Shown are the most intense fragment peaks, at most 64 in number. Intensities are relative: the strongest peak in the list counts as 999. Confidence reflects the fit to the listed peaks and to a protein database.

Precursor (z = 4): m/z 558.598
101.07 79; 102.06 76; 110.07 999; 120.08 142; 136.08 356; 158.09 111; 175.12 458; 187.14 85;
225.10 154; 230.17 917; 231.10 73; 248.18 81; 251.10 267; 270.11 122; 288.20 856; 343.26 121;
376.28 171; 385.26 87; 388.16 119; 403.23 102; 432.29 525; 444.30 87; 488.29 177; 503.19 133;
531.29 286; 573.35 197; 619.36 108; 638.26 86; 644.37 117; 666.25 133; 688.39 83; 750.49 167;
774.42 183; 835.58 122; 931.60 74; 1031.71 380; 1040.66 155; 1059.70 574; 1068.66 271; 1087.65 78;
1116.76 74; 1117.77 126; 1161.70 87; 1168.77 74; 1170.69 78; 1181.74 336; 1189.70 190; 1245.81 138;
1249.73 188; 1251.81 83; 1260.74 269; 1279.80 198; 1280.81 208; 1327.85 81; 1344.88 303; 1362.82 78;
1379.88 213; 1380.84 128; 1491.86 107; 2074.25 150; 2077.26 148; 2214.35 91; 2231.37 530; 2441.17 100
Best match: (tmt)-ITENSIVENLK(tmt)K(tmt)R
Confidence in the match: 90%
Could also be: -
PTMs: a TMT 6/10/11-plex tag on the N-terminus, a TMT 6/10/11-plex tag on K11 and a TMT 6/10/11-plex tag on K12; Elemental formula: C90[13C]12H178N23[15N]3O28; Calculated monoisotopic mass: 2230.3618 Da; Backbone bonds with an ion: 8 of 12; Organism: Homo sapiens; Observed mass: 2230.363 Da
Assigned peaks:
| m/z | ion |
|---|---|
| 102.06 | imm(E) |
| 158.09 | y1-NH3 |
| 175.12 | y1 |
| 230.17 | whole tag |
| 343.26 | b1 |
| 444.30 | b2 |
| 573.35 | b3 |
| 774.42 | b5 |
| 1116.76 | y5 |
| 1245.81 | y6 |
| 1327.85 | y7-NH3 |
| 1344.88 | y7 |
| 2231.37 | precursor |

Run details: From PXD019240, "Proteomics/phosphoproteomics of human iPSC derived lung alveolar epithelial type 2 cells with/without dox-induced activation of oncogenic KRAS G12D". The sample was prepared from Homo sapiens. Conditions of this sample: strain: iPSC line with NKX2-1 GFP and SFTPC tdTomato reporters; material: iPSC-derived alveolar epithelial type 2 cells; genotype: doxycycline-inducible KRAS G12D in AAVS1; extract: whole proteome; tmt mix: doxycycline vs vehicle. The proteins had been digested by trypsin. The experiment used Q Exactive HF-X as its mass spectrometer. Charge deconvolution was applied to those fragments whose charge was readable.